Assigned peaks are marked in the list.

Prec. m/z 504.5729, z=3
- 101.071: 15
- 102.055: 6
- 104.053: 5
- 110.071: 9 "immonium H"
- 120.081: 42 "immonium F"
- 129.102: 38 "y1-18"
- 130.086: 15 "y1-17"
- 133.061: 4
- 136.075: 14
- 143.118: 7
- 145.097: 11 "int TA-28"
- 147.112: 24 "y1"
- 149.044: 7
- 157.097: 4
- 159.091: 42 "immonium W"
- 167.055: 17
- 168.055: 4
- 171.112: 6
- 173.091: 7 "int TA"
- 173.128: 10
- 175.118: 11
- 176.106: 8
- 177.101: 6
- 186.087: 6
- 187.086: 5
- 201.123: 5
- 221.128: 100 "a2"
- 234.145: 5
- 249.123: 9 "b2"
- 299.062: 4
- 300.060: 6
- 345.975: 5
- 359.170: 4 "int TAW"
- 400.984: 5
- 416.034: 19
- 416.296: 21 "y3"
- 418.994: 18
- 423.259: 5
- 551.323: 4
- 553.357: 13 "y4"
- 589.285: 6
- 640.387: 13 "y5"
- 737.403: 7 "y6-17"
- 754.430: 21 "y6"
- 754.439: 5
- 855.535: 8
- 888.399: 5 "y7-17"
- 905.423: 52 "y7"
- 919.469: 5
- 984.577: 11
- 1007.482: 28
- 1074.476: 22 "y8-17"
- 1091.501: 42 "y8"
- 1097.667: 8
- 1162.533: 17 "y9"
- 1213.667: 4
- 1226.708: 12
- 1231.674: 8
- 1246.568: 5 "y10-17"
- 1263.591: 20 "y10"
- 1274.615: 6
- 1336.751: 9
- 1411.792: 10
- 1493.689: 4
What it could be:
* TFTAWC[Trioxidation]NSHLRK - strong
Elemental formula: C65H98N20O20S; Error: -1.2 ppm; Cleavages seen: 9 of 11; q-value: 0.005; Observed mass: 1510.697 Da; Order not shown by the fragments: T1-F2, L10-R11

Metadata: Species: Homo sapiens. Digestion enzyme: trypsin. Data were collected on Q Exactive. Charge deconvolution was applied to those fragments whose charge was readable.